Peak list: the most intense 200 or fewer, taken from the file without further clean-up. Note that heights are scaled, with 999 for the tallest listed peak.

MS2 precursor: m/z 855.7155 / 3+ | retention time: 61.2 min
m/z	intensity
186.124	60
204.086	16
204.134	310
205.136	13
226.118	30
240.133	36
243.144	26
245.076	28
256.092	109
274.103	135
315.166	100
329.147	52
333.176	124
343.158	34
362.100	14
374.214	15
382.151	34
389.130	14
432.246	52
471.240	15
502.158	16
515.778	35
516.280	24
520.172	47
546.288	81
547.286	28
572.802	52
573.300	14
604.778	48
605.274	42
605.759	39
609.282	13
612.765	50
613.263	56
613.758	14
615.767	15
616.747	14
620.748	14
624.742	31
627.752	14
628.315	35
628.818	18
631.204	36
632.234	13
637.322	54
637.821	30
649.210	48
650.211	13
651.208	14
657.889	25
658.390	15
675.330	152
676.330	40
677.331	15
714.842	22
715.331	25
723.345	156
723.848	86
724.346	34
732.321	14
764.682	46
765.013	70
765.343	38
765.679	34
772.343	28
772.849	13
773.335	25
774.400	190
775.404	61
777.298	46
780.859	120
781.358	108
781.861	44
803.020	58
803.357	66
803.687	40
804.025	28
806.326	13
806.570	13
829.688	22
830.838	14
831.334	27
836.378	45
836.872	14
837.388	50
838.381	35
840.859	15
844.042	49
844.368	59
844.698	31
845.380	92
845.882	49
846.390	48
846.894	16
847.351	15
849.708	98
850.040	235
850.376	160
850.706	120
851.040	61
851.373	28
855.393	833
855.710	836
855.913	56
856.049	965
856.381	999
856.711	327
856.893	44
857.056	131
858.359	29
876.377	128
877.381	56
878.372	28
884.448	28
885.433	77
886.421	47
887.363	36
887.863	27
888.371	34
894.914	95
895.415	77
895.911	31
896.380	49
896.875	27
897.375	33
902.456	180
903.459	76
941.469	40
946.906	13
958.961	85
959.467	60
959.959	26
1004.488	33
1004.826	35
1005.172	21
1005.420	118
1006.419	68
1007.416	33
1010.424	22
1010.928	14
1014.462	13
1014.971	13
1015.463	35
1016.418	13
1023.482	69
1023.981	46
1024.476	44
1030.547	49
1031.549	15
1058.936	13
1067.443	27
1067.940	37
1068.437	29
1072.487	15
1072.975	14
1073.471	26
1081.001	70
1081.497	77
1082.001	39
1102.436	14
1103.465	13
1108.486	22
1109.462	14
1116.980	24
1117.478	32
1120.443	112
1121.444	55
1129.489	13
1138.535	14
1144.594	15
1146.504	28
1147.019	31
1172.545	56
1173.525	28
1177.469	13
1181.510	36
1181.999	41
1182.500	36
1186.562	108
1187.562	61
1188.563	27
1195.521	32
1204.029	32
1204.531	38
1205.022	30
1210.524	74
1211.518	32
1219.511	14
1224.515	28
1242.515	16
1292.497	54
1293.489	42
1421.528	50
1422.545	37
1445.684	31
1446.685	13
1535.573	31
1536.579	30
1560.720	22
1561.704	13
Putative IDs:
- GTDMDEKVEN[+0.9840]GDENKQVENVEGK | 99%
Modified residues: deamidation on N10
Share of listed intensity explained: 73%
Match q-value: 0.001
Neutral mass: 2564.125 Da
Peak labels:
856.381,prec 3+ 2nd isotope
856.049,prec 3+ isotope
855.710,prec 3+
856.711,prec 3+ 3rd isotope
204.134,y(2)
850.040,prec-NH3 3+
774.400,y(7)
902.456,y(8)
850.376,prec-NH3 3+ isotope
723.345,y(13) 2+
675.330,y(6)
274.103,b(3)
876.377,b(8)
333.176,y(3)
780.859,y(14) 2+
850.706,prec-NH3 3+ 2nd isotope
1005.420,b(9)
1120.443,b(10)
256.092,b(3)-H2O
781.358,y(14) 2+ isotope
315.166,y(3)-H2O
849.708,prec-H2O 3+
894.914,y(16) 2+
845.380,y(15) 2+
723.848,y(13) 2+ isotope
958.961,y(17) 2+
546.288,y(5)
895.415,y(16) 2+ isotope
885.433,y(8)-NH3
1081.497,y(19) 2+ isotope
903.459,y(8) isotope
1081.001,y(19) 2+
765.013,y(20) 3+ isotope
1023.482,y(18) 2+
1006.419,b(9) isotope
803.357,y(21) 3+ isotope
775.404,y(7) isotope
851.040,prec-NH3 3+ 3rd isotope
959.467,y(17) 2+ isotope
186.124,y(2)-H2O
803.020,y(21) 3+
877.381,b(8) isotope
1121.444,b(10) isotope
637.322,y(11) 2+
1292.497,b(12)
572.802,y(10) 2+
432.246,y(4)
1421.528,b(13)
1030.547,y(9)
845.882,y(15) 2+ isotope
649.210,b(6)
846.390,y(15) 2+ 2nd isotope
520.172,b(5)
764.682,y(20) 3+
1023.981,y(18) 2+ isotope
836.378,y(15)-H2O 2+
781.861,y(14) 2+ 2nd isotope
1024.476,y(18) 2+ 2nd isotope
803.687,y(21) 3+ 2nd isotope
676.330,y(6) isotope
1082.001,y(19) 2+ 2nd isotope
765.343,y(20) 3+ 2nd isotope
1204.531,y(21) 2+ isotope
1067.940,b(19) 2+ isotope
631.204,b(6)-H2O
1181.510,b(21) 2+
887.363,b(16)-H2O 2+
515.778,y(9) 2+
628.315,y(11)-H2O 2+
343.158,internal VEN
765.679,y(20) 3+ 3rd isotope
888.371,b(16)-H2O 2+ 2nd isotope
724.346,y(13) 2+ 2nd isotope
1007.416,b(9) 2nd isotope
1117.478,b(20) 2+ isotope
1204.029,y(21) 2+
1195.521,y(21)-NH3 2+
1445.684,y(13)
1535.573,b(14)
895.911,y(16) 2+ 2nd isotope
637.821,y(11) 2+ isotope
1536.579,b(14) isotope
1068.437,b(19) 2+ 2nd isotope
858.359,b(8)-H2O
547.286,y(5) isotope
772.343,y(14)-NH3 2+
245.076,internal DE
884.448,y(8)-H2O
804.025,y(21) 3+ 3rd isotope
1067.443,b(19) 2+
887.863,b(16)-H2O 2+ isotope
243.144,internal NK
1116.980,b(20) 2+
516.280,y(9) 2+ isotope
1010.424,b(18) 2+
1560.720,y(14)
628.818,y(11)-H2O 2+ isotope
502.158,b(5)-H2O
846.894,y(15) 2+ 3rd isotope
677.331,y(6) 2nd isotope
1072.487,y(19)-NH3 2+
1144.594,y(10)
1031.549,y(9) isotope
362.100,internal DMD
573.300,y(10) 2+ isotope
1010.928,b(18) 2+ isotope
1102.436,b(10)-H2O
1446.685,y(13) isotope
650.211,b(6) isotope
1177.469,b(11)
205.136,y(2) isotope
772.849,y(14)-NH3 2+ isotope
1058.936,b(19)-NH3 2+

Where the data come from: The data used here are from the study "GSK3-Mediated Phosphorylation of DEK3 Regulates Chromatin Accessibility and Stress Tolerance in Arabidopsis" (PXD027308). Organism: Arabidopsis thaliana. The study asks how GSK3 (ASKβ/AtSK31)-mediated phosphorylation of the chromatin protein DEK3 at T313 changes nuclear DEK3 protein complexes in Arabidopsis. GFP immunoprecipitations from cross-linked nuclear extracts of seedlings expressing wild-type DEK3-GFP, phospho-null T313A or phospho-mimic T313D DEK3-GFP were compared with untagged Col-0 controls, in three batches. Recorded for this sample: material: seedling nuclei; time: 10 days old; genotype: DEK3 T313D-GFP (phospho-mimic); treatment: GFP immunoprecipitation; extract: anti-GFP pull-down of cross-linked nuclear extract. Protein digestion was performed with trypsin. Spectra from Q Exactive, fragmentation method HCD.